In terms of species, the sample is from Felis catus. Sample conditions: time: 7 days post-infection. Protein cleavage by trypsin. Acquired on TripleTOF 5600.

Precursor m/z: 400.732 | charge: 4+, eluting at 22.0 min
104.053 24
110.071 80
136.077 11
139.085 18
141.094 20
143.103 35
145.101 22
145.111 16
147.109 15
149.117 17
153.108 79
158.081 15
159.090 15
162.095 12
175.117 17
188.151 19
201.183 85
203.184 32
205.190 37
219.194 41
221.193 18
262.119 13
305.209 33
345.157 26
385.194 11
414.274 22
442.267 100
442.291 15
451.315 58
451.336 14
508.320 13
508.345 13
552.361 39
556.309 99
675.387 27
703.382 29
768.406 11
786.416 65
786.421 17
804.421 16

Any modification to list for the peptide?
Yes, it carries an iTRAQ 8-plex tag on the N-terminus and an iTRAQ 8-plex tag on K8.

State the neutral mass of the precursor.
The m/z less the proton mass (1.00728), all multiplied by 4, is 1598.899 Da.

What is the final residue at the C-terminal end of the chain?
Residue: lysine (K).

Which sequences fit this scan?
[iTRAQ8plex]-HNFTIMTK[iTRAQ8plex]
Confidence in the match: near certain

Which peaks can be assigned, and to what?
451.315	y1
552.361	y2
442.267	b1
556.309	b2
703.382	b3
804.421	b4
786.421	b4-18
414.274	a1
675.387	a3
104.053	immonium M
110.071	immonium H
305.209	whole tag

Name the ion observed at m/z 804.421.
m/z 804.421 is assigned as b4, that is, the first 4 residues (HNFT), charge 1+.

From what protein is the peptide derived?
Calcium binding protein 39 (CAB39, A0ABI7ZL62), residues 268 to 275.